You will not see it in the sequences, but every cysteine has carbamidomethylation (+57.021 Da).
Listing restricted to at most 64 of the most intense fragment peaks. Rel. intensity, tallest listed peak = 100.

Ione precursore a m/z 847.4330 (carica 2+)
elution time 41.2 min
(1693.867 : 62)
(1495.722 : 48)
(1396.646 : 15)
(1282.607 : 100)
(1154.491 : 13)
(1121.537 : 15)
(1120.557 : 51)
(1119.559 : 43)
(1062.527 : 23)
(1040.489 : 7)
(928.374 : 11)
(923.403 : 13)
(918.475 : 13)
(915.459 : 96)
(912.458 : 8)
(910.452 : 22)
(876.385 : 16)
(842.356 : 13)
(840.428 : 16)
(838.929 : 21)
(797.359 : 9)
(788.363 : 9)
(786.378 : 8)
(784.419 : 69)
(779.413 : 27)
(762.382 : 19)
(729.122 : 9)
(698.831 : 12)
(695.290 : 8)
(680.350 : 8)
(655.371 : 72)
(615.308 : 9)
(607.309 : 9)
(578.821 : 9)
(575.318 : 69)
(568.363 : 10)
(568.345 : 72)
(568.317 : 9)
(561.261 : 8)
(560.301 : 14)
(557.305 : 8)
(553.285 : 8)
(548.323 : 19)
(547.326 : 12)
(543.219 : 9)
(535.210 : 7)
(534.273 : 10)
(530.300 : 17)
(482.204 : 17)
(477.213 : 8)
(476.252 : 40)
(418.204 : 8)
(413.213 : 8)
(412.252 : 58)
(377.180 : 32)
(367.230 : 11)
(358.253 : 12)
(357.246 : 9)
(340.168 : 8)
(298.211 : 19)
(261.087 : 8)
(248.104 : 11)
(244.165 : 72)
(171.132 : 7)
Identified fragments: y(2) 244.165, b(3) 298.211, y(3) 357.246, int VNY 377.180, b(4) 412.252, int VVNY 476.252, int NYGF 482.204, a(5) 547.326, b(5)-18 557.305, y(5) 568.345, b(5) 575.318, b(6)-17 615.308, y(6) 655.371, y(12)^2 698.831, b(7)-17 762.382, b(7) 779.413, y(7) 784.419, parent-17^2 838.929, b(8) 910.452, y(8) 915.459, y(9) 1062.527, y(10) 1119.559, y(10)+i 1120.557, y(11) 1282.607, y(12) 1396.646, y(13) 1495.722, parent 1693.867
Peptide candidates:
  VVVNYGFMESPNIPK: confident
Modifications: none
Elemental formula: C78H120N18O22S
Calculated mass: 1692.8545 Da
Organism: Caulobacter vibrioides
Observed mass: 1692.851 Da
Order not shown by the fragments: P11-N12, P14-K15

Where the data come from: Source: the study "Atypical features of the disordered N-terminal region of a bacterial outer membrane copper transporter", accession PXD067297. The sample is from Caulobacter vibrioides NA1000. The sample: strain: NA1000; medium: PYE. Peptides were generated by digestion with trypsin. Acquisition was done on timsTOF Pro.